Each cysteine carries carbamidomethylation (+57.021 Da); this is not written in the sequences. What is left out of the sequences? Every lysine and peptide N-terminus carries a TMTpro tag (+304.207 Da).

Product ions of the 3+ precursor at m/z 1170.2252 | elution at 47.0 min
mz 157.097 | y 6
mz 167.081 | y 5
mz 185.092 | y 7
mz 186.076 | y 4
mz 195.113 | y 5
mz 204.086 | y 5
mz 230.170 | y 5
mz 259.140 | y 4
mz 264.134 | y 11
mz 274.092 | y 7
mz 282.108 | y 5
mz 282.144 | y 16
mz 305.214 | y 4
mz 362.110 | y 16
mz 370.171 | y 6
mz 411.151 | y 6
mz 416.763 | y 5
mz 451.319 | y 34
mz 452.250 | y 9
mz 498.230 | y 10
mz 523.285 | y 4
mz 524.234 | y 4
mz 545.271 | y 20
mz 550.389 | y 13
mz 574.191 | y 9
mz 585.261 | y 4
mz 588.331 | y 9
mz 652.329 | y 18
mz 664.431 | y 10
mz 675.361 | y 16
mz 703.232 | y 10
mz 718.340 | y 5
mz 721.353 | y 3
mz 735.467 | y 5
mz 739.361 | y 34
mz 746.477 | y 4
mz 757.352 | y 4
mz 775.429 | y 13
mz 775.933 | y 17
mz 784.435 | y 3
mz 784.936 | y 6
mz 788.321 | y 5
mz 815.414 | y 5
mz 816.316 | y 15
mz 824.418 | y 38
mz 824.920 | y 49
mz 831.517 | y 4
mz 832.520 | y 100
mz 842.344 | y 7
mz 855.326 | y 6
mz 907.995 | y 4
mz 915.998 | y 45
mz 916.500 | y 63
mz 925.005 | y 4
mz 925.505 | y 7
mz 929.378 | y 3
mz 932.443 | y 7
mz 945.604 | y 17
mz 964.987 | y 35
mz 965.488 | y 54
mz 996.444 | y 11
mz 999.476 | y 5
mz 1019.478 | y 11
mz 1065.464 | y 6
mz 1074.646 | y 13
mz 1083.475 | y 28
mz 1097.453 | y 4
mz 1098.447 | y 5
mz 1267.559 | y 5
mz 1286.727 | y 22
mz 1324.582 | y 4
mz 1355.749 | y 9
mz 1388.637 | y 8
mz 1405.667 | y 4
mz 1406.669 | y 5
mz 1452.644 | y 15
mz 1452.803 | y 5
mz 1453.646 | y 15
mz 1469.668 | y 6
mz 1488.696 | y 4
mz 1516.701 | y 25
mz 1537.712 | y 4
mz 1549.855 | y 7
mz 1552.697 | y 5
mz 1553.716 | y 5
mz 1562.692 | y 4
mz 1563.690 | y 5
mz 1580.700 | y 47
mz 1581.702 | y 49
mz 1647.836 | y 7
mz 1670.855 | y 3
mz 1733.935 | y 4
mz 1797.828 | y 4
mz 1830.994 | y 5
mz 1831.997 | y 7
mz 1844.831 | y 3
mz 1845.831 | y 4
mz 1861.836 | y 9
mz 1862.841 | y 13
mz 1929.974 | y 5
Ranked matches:
  M(ox)AESPCSPSGQQPPSPPS(ph)PDELPANVK: confident, 99%
Molecular formula: C134[13C]14H237N34[15N]4O53PS2
Theoretical neutral mass: 3507.6548 Da
Cleavages seen: 19 of 26
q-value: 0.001
Taxon: Homo sapiens
Peak identities: 832.520 -> y5, 916.500 -> y15-H3PO4(2+) M+1, 965.488 -> y15(2+) M+1, 1581.702 -> b12 M+1, 824.920 -> y12(2+) M+1, 1580.700 -> b12, 915.998 -> y15-H3PO4(2+), 824.418 -> y12(2+), 964.987 -> y15(2+), 451.319 -> y1, 739.361 -> b4, 1083.475 -> b7, 1516.701 -> b12-CH4SO, 1286.727 -> y9, 652.329 -> b3, 945.604 -> y6, 775.933 -> y12-H3PO4(2+) M+1, 675.361 -> b4-CH4SO, 362.110 -> int(PPS(ph)), 282.144 -> int(PPS), 1453.646 -> b11 M+1, 1452.644 -> b11, 1862.841 -> b15 M+1, 775.429 -> y12-H3PO4(2+), 1074.646 -> y7, 550.389 -> y2, 996.444 -> b6, 1019.478 -> b7-CH4SO, 264.134 -> int(PPS-H2O), 703.232 -> int(PPS(ph)PDE), 664.431 -> y3, 498.230 -> int(PSGQQ), 1355.749 -> y10-H3PO4, 588.331 -> b3-CH4SO, 574.191 -> int(PPS(ph)PD), 452.250 -> b1, 1861.836 -> b15, 1388.637 -> b11-CH4SO, 932.443 -> b6-CH4SO, 1549.855 -> y12-H3PO4, 185.092 -> int(SP), 1647.836 -> y12, 1831.997 -> y15-H3PO4 M+1, 1065.464 -> b7-H2O, 370.171 -> int(PSGQ), 157.097 -> int(SP-CO), 1267.559 -> b9, 1452.803 -> y11-H3PO4, 195.113 -> int(PP), 167.081 -> int(SP-H2O), 1552.697 -> a12, 815.414 -> y12-H2O(2+), 735.467 -> y4, 1830.994 -> y15-H3PO4, 1563.690 -> b12-H2O M+1, 416.763 -> y5(2+), 523.285 -> b2, 1562.692 -> b12-H2O, 1797.828 -> b15-CH4SO, 1733.935 -> y14-H3PO4, 1324.582 -> b10, 305.214 -> whole tag, 721.353 -> b4-H2O

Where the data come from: Sample from Homo sapiens. Conditions of this sample: run type: fraction series; extract: Fe-NTA phosphopeptide enrichment; fraction: 4. Protein cleavage by trypsin. MS/MS on Orbitrap Ascend, fragmentation by HCD.